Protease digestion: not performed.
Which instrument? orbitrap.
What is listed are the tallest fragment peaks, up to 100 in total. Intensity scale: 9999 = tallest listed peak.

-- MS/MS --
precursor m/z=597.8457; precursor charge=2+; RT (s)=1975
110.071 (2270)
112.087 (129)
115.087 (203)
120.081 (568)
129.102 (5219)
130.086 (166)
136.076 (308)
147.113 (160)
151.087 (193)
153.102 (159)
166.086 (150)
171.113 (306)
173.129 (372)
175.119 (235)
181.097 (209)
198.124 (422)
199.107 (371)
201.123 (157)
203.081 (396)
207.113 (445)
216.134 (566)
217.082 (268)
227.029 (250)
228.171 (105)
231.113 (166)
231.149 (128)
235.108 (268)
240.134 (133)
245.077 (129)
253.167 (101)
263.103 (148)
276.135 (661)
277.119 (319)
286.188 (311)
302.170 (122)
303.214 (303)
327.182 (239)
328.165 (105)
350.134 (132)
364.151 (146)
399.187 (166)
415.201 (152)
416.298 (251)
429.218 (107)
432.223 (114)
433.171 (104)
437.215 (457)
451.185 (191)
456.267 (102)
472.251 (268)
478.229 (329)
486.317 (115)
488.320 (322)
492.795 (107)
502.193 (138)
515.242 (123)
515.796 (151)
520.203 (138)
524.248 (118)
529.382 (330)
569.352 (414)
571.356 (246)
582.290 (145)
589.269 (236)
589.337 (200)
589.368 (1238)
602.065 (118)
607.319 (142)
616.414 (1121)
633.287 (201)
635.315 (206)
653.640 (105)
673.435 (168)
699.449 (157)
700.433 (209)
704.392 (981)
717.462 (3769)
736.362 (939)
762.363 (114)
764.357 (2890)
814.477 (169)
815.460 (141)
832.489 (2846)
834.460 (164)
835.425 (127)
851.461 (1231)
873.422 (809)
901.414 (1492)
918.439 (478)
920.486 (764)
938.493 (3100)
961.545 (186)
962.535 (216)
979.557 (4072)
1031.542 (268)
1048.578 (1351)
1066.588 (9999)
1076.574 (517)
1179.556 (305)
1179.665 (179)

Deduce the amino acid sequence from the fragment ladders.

The precursor at m/z 597.8457 with charge 2+ has a neutral mass of 1193.677 Da.

y series, read from the C-terminus, starting from water plus a proton (19.018):
y1 147.113: +128.095 = K
y2 303.214: +156.101 = R
y3 416.298: +113.084 = L/I
y4 529.382: +113.084 = L/I
y5 616.414: +87.032 = S
y6 717.462: +101.048 = T
y7 832.489: +115.027 = D
y8 979.557: +147.068 = F
y9 1066.588: +87.031 = S
Subtracting the last y ion from MH+: 128.10 = K

The b ions, taken from the N-terminus, build up from a proton (1.007):
b2 216.134: +215.127 = a gap, perhaps K + S
b4 478.229: +262.095 = a gap, perhaps D + F, or M + M
b 1048.578: +570.349 = residues left unassigned
(MH+ - H2O) less the final b ion: 128.10 = K

KSFDTSLIRK, calculated mass 1193.677 Da, is the peptide that was matched. The ladders do not distinguish L from I.

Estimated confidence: confident, 99%
Annotated peaks: y1+ 147.11, y2+ 303.21, y3+ 416.30, y4+ 529.38, y5+ 616.41, y6+ 717.46, y7+ 832.49, y8+ 979.56, y9+ 1066.59, b2+ 216.13, b4+ 478.23, b9+ 1048.58, y1-H2O+ 129.10, y1-NH3+ 130.09, y2-NH3+ 286.19, y6-H2O+ 699.45, y6-NH3+ 700.43, y7-H2O+ 814.48, y7-NH3+ 815.46, y8-H2O+ 961.55, y8-NH3+ 962.54, b2-H2O+ 198.12, b2-NH3+ 199.11, b7-NH3+ 762.36, prec-NH3++ 589.34, SF-CO internal 207.11, DT internal 217.08, SF internal 235.11, FD internal 263.10, TSL internal 302.17, SFD internal 350.13, FDT internal 364.15, SFDT internal 451.19, imm(R-NH3) 112.09, imm(F) 120.08
Looks chimeric with: TVRDYEHQF (2+, m/z 597.78): y1+ 166.09, b2+ 201.12, b4+ 472.25, b5+ 635.32, b6+ 764.36, b7+ 901.41